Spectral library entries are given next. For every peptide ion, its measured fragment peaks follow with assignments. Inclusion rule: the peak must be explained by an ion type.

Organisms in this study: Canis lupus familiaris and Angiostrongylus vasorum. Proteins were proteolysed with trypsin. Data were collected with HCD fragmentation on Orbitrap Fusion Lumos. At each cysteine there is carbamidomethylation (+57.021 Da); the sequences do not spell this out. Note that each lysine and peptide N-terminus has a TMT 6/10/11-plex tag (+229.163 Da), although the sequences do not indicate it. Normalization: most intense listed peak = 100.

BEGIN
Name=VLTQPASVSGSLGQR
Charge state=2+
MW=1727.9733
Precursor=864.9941
175.118 = 14.8% <y1>
230.170 = 63.5% <tag ion>
301.243 = 37.3% <a1>
329.238 = 57.5% <b1>
343.172 = 4.0% <y3-NH3>
360.198 = 3.5% <y3>
414.327 = 4.6% <a2>
442.322 = 34.8% <b2>
456.256 = 3.1% <y4-NH3>
525.359 = 6.4% <b3-H2O>
543.370 = 26.8% <b3>
617.337 = 4.0% <y6>
643.433 = 12.0% <a4>
653.417 = 7.4% <b4-H2O>
671.428 = 36.8% <b4>
704.367 = 8.1% <y7>
803.436 = 4.5% <y8>
839.518 = 7.7% <b6>
855.987 = 8.4% <p-H2O++>
890.467 = 10.7% <y9>
908.538 = 4.2% <b7-H2O>
926.548 = 9.9% <b7>
961.503 = 8.3% <y10>
1025.618 = 4.2% <b8>
1040.545 = 6.9% <y11-H2O>
1041.531 = 9.1% <y11-NH3>
1058.557 = 100.0% <y11>
1168.602 = 4.0% <y12-H2O>
1169.588 = 8.4% <y12-NH3>
1186.616 = 22.1% <y12>
1256.703 = 3.5% <b11>
1269.654 = 3.7% <y13-H2O>
1287.663 = 45.9% <y13>
1382.735 = 5.1% <y14-H2O>
1400.747 = 53.5% <y14>
END
Confidence: near certain, 99%

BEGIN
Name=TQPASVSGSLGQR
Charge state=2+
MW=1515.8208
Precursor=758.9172
158.092 = 8.4% <y1-NH3>
175.119 = 39.1% <y1>
230.170 = 22.8% <tag ion>
343.172 = 8.6% <y3-NH3>
360.198 = 6.6% <y3>
520.777 = 6.0% <y11-H2O++>
560.318 = 12.0% <y5>
617.334 = 13.9% <y6>
704.367 = 30.6% <y7>
803.435 = 23.7% <y8>
872.453 = 7.9% <y9-H2O>
943.492 = 17.9% <y10-H2O>
1016.552 = 5.7% <a9>
1040.545 = 100.0% <y11-H2O>
1044.551 = 7.5% <b9>
1214.654 = 5.7% <b11>
END
Confidence: near certain, 99%

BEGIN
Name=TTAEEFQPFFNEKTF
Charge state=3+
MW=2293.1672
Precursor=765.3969
101.071 = 2.9% <immonium Q>
102.055 = 3.1% <immonium E>
120.081 = 35.0% <immonium F>
217.133 = 20.3% <int PF-CO>
230.170 = 20.7% <tag ion>
241.082 = 2.1% <int EE-H2O>
245.128 = 11.7% <int PF>
249.123 = 1.4% <y2-H2O>
259.092 = 1.7% <int EE>
262.118 = 1.6% <int FN>
267.134 = 1.7% <y2>
276.134 = 6.1% <int FQ>
331.217 = 5.8% <b1>
392.197 = 2.1% <int PFF>
414.254 = 1.4% <b2-H2O>
432.265 = 7.7% <b2>
459.312 = 1.9% <int KT>
475.307 = 3.8% <a3>
487.307 = 2.8% <int EK>
503.302 = 18.1% <b3>
506.239 = 1.4% <int PFFN>
601.350 = 4.2% <int NEK>
604.350 = 7.5% <a4>
624.391 = 13.8% <y3>
629.837 = 1.4% <y8++>
632.345 = 41.2% <b4>
702.398 = 1.6% <int NEKT>
733.392 = 17.5% <a5>
735.423 = 3.6% <y4-H2O>
743.376 = 3.7% <b5-H2O>
748.418 = 3.8% <int FNEK>
753.433 = 10.5% <y4>
761.387 = 100.0% <b5>
849.466 = 2.1% <y5-H2O>
850.454 = 3.1% <y5-NH3>
867.476 = 21.8% <y5>
880.459 = 10.5% <a6>
890.445 = 1.5% <b6-H2O>
908.455 = 27.0% <b6>
992.538 = 5.6% <int PFFNEK>
996.535 = 2.2% <y6-H2O>
997.523 = 2.8% <y6-NH3>
1008.518 = 8.3% <a7>
1014.544 = 22.4% <y6>
1018.502 = 2.2% <b7-H2O>
1036.513 = 26.8% <b7>
1161.612 = 8.8% <y7>
1241.643 = 3.1% <y8-NH3>
1258.664 = 26.6% <y8>
END
Confidence: near certain, 99%

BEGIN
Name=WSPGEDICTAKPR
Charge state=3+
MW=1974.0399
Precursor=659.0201
133.042 = 7.3% <immonium C(cam)>
175.118 = 17.4% <y1>
230.169 = 84.2% <tag ion>
255.144 = 12.1% <y2-NH3>
272.171 = 23.2% <y2>
388.252 = 9.0% <a1>
399.149 = 23.3% <int PGED>
401.260 = 6.7% <y5++>
416.248 = 44.3% <b1>
429.301 = 5.9% <int AK>
475.285 = 11.1% <a2>
481.274 = 18.6% <y6++>
503.280 = 59.3% <b2>
530.348 = 7.9% <int TAK>
537.817 = 100.0% <y7++>
586.818 = 7.1% <y8-NH3++>
595.330 = 18.2% <y8++>
629.425 = 5.9% <y3>
653.015 = 11.3% <p-H2O+++>
657.354 = 12.1% <b4>
688.360 = 7.2% <y10++>
690.377 = 11.7% <int CTAK>
700.465 = 13.2% <y4>
727.882 = 6.5% <y11-H2O++>
736.888 = 96.8% <y11++>
771.399 = 8.9% <y12-H2O++>
780.404 = 85.3% <y12++>
786.396 = 18.8% <b5>
801.512 = 19.4% <y5>
852.442 = 13.5% <b11++>
901.422 = 97.5% <b6>
944.515 = 14.2% <y6-NH3>
961.541 = 42.7% <y6>
1014.508 = 14.5% <b7>
1057.599 = 5.6% <y7-NH3>
1074.626 = 14.2% <y7>
1189.653 = 13.1% <y8>
1375.716 = 16.8% <y10>
1472.766 = 31.6% <y11>
1559.798 = 12.2% <y12>
END
Confidence: near certain, 99%

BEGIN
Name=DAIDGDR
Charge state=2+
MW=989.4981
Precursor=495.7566
158.092 = 26.3% <y1-NH3>
175.118 = 100.0% <y1>
230.169 = 20.1% <tag ion>
345.197 = 24.9% <b1>
347.166 = 89.3% <y3>
416.233 = 40.6% <b2>
529.316 = 21.6% <b3>
644.343 = 54.0% <b4>
646.314 = 30.3% <y6>
816.392 = 31.4% <b6>
END
Confidence: very likely, 95%